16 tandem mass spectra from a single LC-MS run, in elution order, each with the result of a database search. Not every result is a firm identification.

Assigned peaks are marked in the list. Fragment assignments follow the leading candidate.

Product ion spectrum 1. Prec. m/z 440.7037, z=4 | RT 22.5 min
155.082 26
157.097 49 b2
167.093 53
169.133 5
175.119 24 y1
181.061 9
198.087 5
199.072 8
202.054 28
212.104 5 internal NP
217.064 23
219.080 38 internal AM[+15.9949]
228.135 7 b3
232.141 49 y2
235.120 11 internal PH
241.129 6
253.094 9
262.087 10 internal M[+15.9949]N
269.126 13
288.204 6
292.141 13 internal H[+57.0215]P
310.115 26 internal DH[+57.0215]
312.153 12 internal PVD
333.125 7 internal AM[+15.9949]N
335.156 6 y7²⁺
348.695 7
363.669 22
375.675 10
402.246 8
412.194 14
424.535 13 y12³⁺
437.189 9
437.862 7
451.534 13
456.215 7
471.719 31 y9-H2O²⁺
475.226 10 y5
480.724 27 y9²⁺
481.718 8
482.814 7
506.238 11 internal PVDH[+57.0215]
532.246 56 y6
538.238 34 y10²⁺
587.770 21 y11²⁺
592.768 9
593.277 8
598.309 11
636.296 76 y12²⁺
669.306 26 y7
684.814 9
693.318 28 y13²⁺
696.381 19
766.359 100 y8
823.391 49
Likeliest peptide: GVAM[+15.9949]NPVDH[+57.0215]PHGGGEGR, uncertain, 60%; alternatively GVAM[+15.9949]NPVDHPH[+57.0215]GGGEGR, outside chance, 10%; alternatively something unlisted, outside chance, 30%
Positional isomers that this scan does not fully resolve.
Precursor neutral mass: 1758.786 Da

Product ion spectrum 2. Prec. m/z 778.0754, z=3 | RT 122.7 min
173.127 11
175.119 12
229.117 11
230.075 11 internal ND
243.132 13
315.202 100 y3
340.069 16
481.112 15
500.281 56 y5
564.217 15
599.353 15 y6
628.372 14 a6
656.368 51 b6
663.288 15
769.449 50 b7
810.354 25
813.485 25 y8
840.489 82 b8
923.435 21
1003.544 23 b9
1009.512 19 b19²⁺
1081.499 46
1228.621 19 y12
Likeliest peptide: RTTPSIIAYTNDGETLVGQPAK, probable, 90%
Formula: C101H166N28O35
Protein's organism: Pseudomonas aeruginosa
Precursor neutral mass: 2331.204 Da

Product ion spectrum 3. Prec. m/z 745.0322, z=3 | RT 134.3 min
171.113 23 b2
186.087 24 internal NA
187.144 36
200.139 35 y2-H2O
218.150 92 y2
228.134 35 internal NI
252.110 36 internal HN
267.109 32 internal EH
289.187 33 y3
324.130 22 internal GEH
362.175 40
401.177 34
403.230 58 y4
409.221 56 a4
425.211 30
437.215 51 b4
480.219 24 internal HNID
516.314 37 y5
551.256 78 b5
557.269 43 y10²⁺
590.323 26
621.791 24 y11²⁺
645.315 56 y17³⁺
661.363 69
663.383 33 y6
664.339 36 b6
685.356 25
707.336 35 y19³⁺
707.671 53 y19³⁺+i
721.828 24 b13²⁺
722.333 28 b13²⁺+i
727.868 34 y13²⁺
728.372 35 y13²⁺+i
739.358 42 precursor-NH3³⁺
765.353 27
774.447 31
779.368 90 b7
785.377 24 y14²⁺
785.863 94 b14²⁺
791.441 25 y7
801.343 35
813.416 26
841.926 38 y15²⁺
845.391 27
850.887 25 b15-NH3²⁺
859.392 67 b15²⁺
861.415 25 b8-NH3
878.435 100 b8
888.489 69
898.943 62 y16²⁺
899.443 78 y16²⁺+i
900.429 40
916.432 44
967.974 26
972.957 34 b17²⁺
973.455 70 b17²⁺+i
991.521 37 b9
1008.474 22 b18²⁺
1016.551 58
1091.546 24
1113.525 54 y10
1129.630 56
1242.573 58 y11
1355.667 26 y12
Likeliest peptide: LGEHNIDVLEGNEQFINAAK with a sodium ion in place of a proton (+21.982 Da); the site is not settled, probable, 90%
Protein's organism: Sus scrofa
Precursor neutral mass: 2232.075 Da

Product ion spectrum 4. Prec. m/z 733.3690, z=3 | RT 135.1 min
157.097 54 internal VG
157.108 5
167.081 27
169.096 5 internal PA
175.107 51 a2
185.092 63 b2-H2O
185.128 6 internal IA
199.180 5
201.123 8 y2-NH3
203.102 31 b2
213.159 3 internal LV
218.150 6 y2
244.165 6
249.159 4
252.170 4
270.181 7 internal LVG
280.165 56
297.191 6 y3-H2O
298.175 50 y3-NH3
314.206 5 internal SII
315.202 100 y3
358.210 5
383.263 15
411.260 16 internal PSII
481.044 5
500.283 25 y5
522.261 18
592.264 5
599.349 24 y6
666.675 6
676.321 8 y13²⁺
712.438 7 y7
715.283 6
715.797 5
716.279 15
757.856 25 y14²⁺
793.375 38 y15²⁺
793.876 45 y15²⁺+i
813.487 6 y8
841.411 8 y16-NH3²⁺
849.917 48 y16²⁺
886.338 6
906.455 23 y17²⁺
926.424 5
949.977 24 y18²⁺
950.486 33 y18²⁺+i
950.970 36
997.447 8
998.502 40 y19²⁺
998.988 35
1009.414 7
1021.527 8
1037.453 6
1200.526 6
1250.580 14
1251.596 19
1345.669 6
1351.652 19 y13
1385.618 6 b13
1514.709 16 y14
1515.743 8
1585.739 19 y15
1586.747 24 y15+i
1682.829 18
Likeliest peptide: TTPSIIAYTNDGETLVGQPAK, carrying a sodium ion in place of a proton (+21.982 Da) at an undetermined site, probable, 90%
Protein's organism: Pseudomonas aeruginosa
Precursor neutral mass: 2197.085 Da

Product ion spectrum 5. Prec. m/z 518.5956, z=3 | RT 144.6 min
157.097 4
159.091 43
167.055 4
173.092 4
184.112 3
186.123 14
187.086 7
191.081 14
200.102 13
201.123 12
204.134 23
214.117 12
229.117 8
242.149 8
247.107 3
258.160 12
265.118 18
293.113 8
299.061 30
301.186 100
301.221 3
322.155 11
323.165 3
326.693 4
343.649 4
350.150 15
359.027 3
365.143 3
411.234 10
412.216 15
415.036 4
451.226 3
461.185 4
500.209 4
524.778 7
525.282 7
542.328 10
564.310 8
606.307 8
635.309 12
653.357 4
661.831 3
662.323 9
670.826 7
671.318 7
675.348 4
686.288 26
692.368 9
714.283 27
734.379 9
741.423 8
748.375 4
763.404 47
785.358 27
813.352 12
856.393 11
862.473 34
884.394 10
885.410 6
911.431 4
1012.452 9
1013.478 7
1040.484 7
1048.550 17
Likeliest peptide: unidentified
Precursor neutral mass: 1552.765 Da

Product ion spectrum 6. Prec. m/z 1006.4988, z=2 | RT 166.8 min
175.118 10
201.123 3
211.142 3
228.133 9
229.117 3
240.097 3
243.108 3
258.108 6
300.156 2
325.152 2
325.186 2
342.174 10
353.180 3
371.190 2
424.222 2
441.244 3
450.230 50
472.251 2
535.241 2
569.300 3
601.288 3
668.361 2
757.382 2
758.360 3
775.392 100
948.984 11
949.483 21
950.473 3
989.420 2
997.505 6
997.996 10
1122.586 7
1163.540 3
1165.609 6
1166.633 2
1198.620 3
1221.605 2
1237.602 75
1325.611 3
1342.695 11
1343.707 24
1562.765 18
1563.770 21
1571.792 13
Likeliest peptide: unassigned
Precursor neutral mass: 2010.983 Da

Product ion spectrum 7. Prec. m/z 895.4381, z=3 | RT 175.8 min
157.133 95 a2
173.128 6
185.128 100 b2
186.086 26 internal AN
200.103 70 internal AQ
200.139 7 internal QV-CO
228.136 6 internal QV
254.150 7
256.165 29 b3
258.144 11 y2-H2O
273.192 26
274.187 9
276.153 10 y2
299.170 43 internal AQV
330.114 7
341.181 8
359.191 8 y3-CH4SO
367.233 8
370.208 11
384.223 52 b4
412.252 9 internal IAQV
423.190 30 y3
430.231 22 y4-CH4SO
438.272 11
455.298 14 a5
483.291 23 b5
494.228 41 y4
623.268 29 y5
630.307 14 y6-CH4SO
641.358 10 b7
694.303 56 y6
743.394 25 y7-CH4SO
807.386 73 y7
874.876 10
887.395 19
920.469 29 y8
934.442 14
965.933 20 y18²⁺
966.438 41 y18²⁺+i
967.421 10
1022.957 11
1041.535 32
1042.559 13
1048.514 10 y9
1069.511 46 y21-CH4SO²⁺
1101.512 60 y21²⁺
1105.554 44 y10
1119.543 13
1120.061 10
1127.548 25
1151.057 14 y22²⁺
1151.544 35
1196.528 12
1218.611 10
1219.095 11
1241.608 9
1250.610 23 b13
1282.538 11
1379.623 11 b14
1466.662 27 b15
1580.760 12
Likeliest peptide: AIAQVGTISANSDESIGQIIAEAM[+15.9949]EK and a sodium ion in place of a proton (+21.982 Da), position not fixed by the fragments, probable, 90%
Protein's organism: Pseudomonas aeruginosa
Precursor neutral mass: 2683.292 Da

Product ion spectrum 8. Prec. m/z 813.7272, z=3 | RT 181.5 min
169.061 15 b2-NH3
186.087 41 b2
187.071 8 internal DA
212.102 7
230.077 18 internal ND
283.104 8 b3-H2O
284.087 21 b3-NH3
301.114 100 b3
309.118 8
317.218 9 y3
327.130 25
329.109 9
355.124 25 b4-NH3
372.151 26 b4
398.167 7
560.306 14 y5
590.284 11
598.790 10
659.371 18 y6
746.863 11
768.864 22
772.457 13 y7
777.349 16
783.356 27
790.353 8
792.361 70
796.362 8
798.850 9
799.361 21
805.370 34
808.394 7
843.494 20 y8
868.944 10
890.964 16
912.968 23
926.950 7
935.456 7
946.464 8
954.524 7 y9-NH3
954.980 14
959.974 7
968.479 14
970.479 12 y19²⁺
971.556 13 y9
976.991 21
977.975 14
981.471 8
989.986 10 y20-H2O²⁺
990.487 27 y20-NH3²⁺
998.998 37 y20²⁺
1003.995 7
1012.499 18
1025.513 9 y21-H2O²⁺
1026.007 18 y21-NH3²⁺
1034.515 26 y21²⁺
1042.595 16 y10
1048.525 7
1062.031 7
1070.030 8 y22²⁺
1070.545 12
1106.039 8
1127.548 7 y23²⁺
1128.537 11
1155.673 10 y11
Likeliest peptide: ANDAAGDGTTTATVLAQAIVNEGLK with a calcium ion in place of two protons (+37.947 Da) (unlocalised), probable, 90%
Protein's organism: Pseudomonas aeruginosa
Precursor neutral mass: 2438.160 Da

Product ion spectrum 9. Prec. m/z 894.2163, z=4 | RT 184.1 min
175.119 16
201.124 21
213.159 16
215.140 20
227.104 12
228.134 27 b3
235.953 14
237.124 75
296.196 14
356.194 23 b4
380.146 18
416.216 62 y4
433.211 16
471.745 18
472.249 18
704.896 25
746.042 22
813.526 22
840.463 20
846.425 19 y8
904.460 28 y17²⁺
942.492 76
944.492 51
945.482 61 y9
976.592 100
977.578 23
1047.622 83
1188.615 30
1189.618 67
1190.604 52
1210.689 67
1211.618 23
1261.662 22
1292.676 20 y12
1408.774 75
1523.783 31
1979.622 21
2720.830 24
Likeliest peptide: GGLQVGDVILSLNGQSINESADLPHLVGNMKPGDK isolated at M+1, uncertain, 55%; alternatively something unlisted, uncertain, 45%
Precursor neutral mass: 3572.836 Da (M+1 peak)

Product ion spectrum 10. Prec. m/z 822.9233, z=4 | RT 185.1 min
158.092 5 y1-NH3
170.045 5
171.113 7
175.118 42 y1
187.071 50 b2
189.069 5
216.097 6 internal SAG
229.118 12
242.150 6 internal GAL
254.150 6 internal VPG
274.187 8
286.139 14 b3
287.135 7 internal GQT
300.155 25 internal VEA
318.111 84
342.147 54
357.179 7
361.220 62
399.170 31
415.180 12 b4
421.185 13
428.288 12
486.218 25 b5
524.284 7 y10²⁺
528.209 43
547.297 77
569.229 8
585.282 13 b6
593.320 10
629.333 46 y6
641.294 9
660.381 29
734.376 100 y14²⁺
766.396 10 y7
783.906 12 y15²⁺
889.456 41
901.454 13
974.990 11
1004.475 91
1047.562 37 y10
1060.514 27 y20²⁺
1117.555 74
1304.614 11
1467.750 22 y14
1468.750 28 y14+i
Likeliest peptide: ADVEAVLASAGALGDFSFVPGEHPALHPGQTAR isolated at M+1, probable, 90%
Formula: C146H223N41O46
Protein's organism: Pseudomonas aeruginosa
Precursor neutral mass: 3287.664 Da (M+1 peak)

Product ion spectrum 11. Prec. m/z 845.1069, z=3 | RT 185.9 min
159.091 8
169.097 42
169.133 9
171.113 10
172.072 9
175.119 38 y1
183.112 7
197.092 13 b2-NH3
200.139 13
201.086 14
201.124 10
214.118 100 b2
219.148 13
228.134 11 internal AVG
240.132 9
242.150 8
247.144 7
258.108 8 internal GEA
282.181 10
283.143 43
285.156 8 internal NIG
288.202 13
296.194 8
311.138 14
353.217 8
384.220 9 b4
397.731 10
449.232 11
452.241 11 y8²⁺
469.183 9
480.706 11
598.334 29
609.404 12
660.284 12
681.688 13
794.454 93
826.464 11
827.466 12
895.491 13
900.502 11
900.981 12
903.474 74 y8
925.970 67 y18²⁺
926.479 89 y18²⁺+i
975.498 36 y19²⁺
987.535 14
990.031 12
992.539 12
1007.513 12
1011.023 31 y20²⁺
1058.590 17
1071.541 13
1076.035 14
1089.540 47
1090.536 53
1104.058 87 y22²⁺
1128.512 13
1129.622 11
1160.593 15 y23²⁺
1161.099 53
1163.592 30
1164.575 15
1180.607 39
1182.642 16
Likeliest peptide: VNIGEAVGVIAAQSIGEPGTQLTMR, carrying a sodium ion in place of a proton (+21.982 Da) at an undetermined site, uncertain, 40%; alternatively something unlisted, uncertain, 60%
Precursor neutral mass: 2532.299 Da

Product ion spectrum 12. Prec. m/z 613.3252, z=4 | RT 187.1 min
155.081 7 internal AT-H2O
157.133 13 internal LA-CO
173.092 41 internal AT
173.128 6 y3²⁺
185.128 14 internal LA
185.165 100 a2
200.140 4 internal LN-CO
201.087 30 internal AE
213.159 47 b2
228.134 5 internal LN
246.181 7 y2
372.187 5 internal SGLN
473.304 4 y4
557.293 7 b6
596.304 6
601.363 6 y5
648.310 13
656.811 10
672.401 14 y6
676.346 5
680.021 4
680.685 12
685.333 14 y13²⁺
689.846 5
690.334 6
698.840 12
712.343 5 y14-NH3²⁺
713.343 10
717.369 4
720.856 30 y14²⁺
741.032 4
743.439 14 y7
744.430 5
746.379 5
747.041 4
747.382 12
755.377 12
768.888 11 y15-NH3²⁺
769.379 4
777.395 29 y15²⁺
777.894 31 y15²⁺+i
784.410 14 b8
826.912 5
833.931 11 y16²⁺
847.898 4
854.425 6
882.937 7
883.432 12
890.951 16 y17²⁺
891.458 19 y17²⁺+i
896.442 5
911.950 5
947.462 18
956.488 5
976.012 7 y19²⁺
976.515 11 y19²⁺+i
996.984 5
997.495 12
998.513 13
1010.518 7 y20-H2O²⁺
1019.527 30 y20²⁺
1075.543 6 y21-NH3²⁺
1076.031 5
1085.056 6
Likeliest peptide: VLAESGLNIIAATSLTDAAQQVVK with a calcium ion in place of two protons (+37.947 Da) (unlocalised), probable, 90%
Protein's organism: Pseudomonas aeruginosa
Precursor neutral mass: 2449.272 Da

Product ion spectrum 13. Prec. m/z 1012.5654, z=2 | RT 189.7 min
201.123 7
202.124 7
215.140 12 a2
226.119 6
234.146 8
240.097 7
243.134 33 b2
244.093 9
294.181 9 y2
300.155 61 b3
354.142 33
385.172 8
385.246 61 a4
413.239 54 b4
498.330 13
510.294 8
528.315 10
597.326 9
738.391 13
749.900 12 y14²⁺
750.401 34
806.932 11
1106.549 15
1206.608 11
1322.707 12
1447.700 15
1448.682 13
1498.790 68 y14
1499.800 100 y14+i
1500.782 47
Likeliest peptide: LEGIIPALESSHALAEVFK, favoured, 75%; alternatively something unlisted, outside chance, 25%
Precursor neutral mass: 2023.116 Da

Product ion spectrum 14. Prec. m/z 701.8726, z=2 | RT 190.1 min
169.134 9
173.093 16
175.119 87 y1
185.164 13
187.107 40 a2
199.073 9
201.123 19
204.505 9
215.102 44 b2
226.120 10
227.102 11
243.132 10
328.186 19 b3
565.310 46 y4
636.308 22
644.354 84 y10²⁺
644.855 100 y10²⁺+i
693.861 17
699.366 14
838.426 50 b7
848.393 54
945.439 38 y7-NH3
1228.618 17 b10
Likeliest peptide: DVLLFIDNIYR and a sodium ion in place of a proton (+21.982 Da), position not fixed by the fragments, probable, 90%
Protein's organism: Pseudomonas aeruginosa
Precursor neutral mass: 1401.731 Da

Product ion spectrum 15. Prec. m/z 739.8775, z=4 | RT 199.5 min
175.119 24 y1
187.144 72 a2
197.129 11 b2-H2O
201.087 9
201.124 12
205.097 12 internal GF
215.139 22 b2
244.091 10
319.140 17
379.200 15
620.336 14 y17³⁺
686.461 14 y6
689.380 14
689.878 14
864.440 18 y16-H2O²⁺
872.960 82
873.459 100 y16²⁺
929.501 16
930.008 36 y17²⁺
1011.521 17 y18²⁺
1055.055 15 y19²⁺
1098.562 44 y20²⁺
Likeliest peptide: LTNGFEVSSYIGGEGHN[+0.9840]LQEHSVVLIR, uncertain, 60%; alternatively LTNGFEVSSYIGGEGHNLQ[+0.9840]EHSVVLIR, outside chance, 10%; alternatively something unlisted, outside chance, 30%
Positional isomers that this scan does not fully resolve.
Precursor neutral mass: 2955.481 Da

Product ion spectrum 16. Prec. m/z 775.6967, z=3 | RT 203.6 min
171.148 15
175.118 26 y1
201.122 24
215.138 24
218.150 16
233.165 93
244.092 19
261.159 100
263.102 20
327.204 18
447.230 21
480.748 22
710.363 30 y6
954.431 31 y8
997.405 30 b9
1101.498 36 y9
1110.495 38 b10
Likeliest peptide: EAC[+57.0215]DEHGVVLIFDEVMTGFR isolated at M+1, probable, 90%
Formula: C101H154N26O33S2
Protein's organism: Pseudomonas aeruginosa
Precursor neutral mass: 2324.068 Da (M+1 peak)

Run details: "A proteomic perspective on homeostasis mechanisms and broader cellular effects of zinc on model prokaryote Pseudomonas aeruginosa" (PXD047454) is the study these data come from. The sample under study is from Pseudomonas aeruginosa PAO1. Proteomic study of how zinc availability affects Pseudomonas aeruginosa, comparing cultures grown in M9 minimal medium with or without 14.2 µM added Zn2+. Strain MPAO1 and a cntM knockout unable to make the zinc-complexing metabolite pseudopaline were used, with biological triplicates analysed by both DDA and DIA. Recorded for this sample: material: cells; medium: M9 minimal medium; time: 16 h (mid-log phase). The proteins had been digested by trypsin. Measured on Q Exactive.